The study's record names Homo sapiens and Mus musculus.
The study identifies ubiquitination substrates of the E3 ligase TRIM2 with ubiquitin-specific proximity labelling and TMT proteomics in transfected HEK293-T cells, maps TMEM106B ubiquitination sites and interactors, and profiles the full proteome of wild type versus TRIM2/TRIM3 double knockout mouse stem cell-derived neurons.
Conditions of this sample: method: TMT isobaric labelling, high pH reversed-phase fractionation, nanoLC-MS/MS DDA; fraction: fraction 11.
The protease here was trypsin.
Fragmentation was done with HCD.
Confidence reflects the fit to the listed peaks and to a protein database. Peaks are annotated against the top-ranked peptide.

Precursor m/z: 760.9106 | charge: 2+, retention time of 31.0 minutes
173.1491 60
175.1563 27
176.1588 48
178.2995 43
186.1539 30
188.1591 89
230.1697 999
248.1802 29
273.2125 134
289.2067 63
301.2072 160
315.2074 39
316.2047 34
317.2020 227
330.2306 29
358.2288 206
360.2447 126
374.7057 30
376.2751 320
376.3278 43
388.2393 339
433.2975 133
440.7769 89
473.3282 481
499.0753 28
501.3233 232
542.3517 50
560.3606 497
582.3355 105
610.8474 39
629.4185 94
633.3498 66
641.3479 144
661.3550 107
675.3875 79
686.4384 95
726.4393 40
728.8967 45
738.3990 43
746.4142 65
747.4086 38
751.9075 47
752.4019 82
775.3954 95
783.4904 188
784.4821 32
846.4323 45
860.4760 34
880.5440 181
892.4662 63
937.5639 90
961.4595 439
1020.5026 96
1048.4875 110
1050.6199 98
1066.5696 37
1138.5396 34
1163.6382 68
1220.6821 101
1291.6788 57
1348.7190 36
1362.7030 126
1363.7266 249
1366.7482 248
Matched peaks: whole tag = 230.1697; a1 = 289.2067; b1 = 317.2020; a2 = 360.2447; y1 = 376.2751; b2 = 388.2393; y2 = 473.3282; b3 = 501.3233; y3-H2O = 542.3517; y3 = 560.3606; b4 = 661.3550; y4 = 675.3875; parent-H2O(2+) = 751.9075; parent-NH3(2+) = 752.4019; b5 = 775.3954; b6 = 846.4323; b7 = 961.4595; y7 = 1020.5026; b8 = 1048.4875
ID: (+229.16)-SALC(+57.02)NADSPK(+229.16)
ID confidence: 99%
Modified residues: a TMT 6/10/11-plex tag on the N-terminus, carbamidomethylation on C4 and a TMT 6/10/11-plex tag on K10
Chemical formula: C58[13C]8H111N15[15N]2O21S
Theoretical neutral mass: 1519.8070 Da
Matched intensity: 55%
Observed mass: 1519.807 Da
Order taken from the database: none